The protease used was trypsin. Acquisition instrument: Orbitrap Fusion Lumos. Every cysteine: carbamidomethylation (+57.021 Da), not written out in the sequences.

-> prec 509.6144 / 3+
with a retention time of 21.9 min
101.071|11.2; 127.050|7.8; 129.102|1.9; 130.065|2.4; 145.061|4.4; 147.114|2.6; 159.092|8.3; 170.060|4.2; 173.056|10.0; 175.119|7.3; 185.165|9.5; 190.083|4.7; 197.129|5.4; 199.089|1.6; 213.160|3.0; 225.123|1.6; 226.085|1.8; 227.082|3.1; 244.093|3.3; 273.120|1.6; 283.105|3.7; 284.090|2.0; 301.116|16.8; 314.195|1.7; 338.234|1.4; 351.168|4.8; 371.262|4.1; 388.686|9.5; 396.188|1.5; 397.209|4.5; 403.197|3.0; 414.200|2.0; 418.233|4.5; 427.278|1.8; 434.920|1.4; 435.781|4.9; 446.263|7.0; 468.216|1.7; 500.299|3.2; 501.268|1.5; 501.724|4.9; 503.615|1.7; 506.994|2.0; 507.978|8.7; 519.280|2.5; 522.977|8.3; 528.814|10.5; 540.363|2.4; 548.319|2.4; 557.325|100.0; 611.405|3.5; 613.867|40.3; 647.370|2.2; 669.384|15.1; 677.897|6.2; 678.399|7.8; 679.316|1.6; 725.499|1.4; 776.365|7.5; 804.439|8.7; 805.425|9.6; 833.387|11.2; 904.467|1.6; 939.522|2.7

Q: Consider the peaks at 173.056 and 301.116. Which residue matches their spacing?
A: The gap equals 128.060 and corresponds to glutamine (Q), which has a residue mass of 128.059.

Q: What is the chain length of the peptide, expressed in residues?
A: Peptide length = 14 residues.

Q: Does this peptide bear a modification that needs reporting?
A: No reportable modification.

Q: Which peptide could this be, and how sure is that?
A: {"GDQLGGEELALLRR": "99%"}

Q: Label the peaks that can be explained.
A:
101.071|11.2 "imm(Q)"; 127.050|7.8 "unassigned"; 129.102|1.9 "unassigned"; 130.065|2.4 "unassigned"; 145.061|4.4 "a2+"; 147.114|2.6 "unassigned"; 159.092|8.3 "unassigned"; 170.060|4.2 "unassigned"; 173.056|10.0 "b2+"; 175.119|7.3 "y1+"; 185.165|9.5 "unassigned"; 190.083|4.7 "unassigned"; 197.129|5.4 "unassigned"; 199.089|1.6 "unassigned"; 213.160|3.0 "unassigned"; 225.123|1.6 "unassigned"; 226.085|1.8 "unassigned"; 227.082|3.1 "unassigned"; 244.093|3.3 "DQ internal"; 273.120|1.6 "a3+"; 283.105|3.7 "b3-H2O+"; 284.090|2.0 "b3-NH3+"; 301.116|16.8 "b3+"; 314.195|1.7 "y2-NH3+"; 338.234|1.4 "unassigned"; 351.168|4.8 "unassigned"; 371.262|4.1 "y6++"; 388.686|9.5 "unassigned"; 396.188|1.5 "b4-H2O+"; 397.209|4.5 "unassigned"; 403.197|3.0 "unassigned"; 414.200|2.0 "b4+"; 418.233|4.5 "unassigned"; 427.278|1.8 "y3-NH3+"; 434.920|1.4 "unassigned"; 435.781|4.9 "y7++"; 446.263|7.0 "unassigned"; 468.216|1.7 "unassigned"; 500.299|3.2 "y8++"; 501.268|1.5 "unassigned"; 501.724|4.9 "unassigned"; 503.615|1.7 "precursor-H2O+++"; 506.994|2.0 "unassigned"; 507.978|8.7 "unassigned"; 519.280|2.5 "unassigned"; 522.977|8.3 "unassigned"; 528.814|10.5 "y9++"; 540.363|2.4 "y4-NH3+"; 548.319|2.4 "y10-H2O++"; 557.325|100.0 "y10++"; 611.405|3.5 "y5-NH3+"; 613.867|40.3 "y11++"; 647.370|2.2 "unassigned"; 669.384|15.1 "y12-NH3++"; 677.897|6.2 "y12++"; 678.399|7.8 "y12++ isotope"; 679.316|1.6 "unassigned"; 725.499|1.4 "unassigned"; 776.365|7.5 "unassigned"; 804.439|8.7 "unassigned"; 805.425|9.6 "unassigned"; 833.387|11.2 "unassigned"; 904.467|1.6 "unassigned"; 939.522|2.7 "unassigned"

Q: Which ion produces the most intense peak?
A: m/z 557.325 is identified as y10++, representing the last 10 residues (GGEELALLRR), charge 2+.